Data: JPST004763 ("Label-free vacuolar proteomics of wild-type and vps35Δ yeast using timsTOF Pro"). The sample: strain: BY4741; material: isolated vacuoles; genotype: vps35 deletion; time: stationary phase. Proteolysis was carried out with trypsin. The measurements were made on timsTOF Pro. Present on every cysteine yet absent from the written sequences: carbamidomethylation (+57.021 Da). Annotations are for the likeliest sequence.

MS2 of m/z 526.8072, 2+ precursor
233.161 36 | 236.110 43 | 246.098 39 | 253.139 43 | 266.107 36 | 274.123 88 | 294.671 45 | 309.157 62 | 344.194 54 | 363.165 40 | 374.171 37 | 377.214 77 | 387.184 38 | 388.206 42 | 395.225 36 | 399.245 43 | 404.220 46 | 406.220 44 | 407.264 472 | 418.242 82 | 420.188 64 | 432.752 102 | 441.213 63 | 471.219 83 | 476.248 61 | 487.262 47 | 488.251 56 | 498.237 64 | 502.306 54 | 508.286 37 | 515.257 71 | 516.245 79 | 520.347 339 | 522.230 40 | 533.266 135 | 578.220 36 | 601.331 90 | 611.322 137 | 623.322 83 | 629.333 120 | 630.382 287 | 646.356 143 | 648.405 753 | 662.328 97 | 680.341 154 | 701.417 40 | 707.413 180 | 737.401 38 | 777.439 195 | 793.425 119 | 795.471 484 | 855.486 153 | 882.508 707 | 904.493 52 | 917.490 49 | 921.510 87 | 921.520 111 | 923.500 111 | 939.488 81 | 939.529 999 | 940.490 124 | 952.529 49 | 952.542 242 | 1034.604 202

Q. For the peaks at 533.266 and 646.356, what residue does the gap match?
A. That is a gap of 113.090, so it matches leucine or isoleucine (L/I) (residue mass 113.084).

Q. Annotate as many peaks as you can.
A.
mz,ion
407.264,y3
520.347,y4
648.405,y5
795.471,y6
882.508,y7
939.529,y8
533.266,b5
646.356,b6
793.425,b7
432.752,y7-H2O(2+)
921.520,y8-H2O
515.257,b5-H2O
516.245,b5-NH3
629.333,b6-NH3
363.165,internal SFQ
420.188,internal GSFQ
476.248,internal SFQL

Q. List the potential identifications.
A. LGSFQLFLK
Conf.: 99%
Not ruled out: none

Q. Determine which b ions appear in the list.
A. b5, b6 and b7.

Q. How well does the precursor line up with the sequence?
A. The expected m/z is 526.8106, making the error -6.4 ppm.

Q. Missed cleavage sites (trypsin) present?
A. No, none.

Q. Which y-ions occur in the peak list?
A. y3, y4, y5, y6, y7 and y8.